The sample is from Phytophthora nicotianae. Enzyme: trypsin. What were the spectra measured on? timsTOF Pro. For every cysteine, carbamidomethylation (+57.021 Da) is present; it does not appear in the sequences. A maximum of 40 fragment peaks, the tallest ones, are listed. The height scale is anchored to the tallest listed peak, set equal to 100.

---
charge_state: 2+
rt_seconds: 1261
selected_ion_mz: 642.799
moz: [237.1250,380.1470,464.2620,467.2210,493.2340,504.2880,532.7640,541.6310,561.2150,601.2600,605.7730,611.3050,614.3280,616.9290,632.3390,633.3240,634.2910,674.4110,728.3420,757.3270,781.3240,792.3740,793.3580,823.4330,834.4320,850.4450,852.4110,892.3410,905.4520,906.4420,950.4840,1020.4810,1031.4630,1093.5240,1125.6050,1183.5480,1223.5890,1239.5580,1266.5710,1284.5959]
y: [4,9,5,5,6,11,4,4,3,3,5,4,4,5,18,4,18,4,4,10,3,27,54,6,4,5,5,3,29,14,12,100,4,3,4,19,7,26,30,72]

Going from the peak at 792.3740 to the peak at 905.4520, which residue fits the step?
Observed 113.0780, residue mass 113.0841, matched to leucine or isoleucine (L/I).

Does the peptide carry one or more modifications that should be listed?
Yes (deamidation on N3).

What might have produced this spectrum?
TYN(+0.98)LCQEISR [99%]

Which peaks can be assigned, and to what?
a(2): 237.13
b(3): 380.15
b(4): 493.23
y(5)-18: 614.33
y(5): 632.34
p-17^2: 634.29
b(6): 781.32
y(6): 792.37
y(7): 905.45
y(8): 1020.48
y(9): 1183.55
p: 1284.60